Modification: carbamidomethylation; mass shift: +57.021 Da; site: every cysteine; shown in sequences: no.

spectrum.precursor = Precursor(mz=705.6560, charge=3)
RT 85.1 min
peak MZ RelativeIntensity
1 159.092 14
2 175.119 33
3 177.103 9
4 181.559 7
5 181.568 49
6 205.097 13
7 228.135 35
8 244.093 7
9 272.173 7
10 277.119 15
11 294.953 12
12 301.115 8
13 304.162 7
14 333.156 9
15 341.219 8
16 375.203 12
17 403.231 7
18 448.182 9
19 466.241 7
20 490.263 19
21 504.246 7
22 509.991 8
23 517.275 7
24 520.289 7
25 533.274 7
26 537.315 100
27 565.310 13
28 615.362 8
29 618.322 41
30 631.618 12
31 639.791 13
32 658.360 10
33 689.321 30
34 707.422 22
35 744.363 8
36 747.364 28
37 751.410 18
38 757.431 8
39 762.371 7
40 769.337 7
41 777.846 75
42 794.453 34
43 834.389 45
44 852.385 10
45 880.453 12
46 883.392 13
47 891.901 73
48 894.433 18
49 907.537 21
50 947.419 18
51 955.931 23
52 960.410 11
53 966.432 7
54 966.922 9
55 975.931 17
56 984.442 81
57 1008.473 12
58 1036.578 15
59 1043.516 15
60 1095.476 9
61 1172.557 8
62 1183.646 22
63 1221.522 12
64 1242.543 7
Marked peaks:
- y1+ +R, 175.12
- y2+ +E, 304.16
- y3+ +V, 403.23
- y4+ +S, 490.26
- y5+ +Q, 618.32
- y6+ +E, 747.36
- y7+ +F, 894.43
- y8+ +N, 1008.47
- y12++, 777.85
- y13++ +L, 834.39
- y14++ +D, 891.90
- y15++ +Q, 955.93
- y16++ +G, 984.44
- b2+ +FG, 205.10
- b3+ +Q, 333.16
- b4+ +D, 448.18
- b8+, 960.41
- b10+ +FN, 1221.52
- y12-NH3++, 769.34
- y14-NH3++, 883.39
- y15-NH3++, 947.42
- y16-NH3++, 975.93
- a2+, 177.10
- QD internal, 244.09
- FE internal, 277.12
- GQD internal, 301.12
- QDLF internal, 504.25
Sequence: FGQDLFETFNFEQSVER plus a sodium ion in place of a proton (+21.982 Da), site not determined
Est. probability: 90%
Protein: Argininosuccinate lyase (ARG4, P04076); Location: 423-439; Taxon: Saccharomyces cerevisiae

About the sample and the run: The sample derives from Saccharomyces cerevisiae. The study measures how much alanine is wrongly incorporated into yeast proteins when cells express one of 57 alanine tRNAs with altered anticodons. Each strain carries a single-copy plasmid with one tRNA variant under doxycycline induction, and the proteome is analysed by LC-MS/MS to detect substitutions of the codon-specified amino acid by alanine. Conditions of this sample: material: cells; medium: medium lacking leucine and uracil. The proteins had been digested by trypsin. MS2 spectra: HCD, acquired on Orbitrap Eclipse.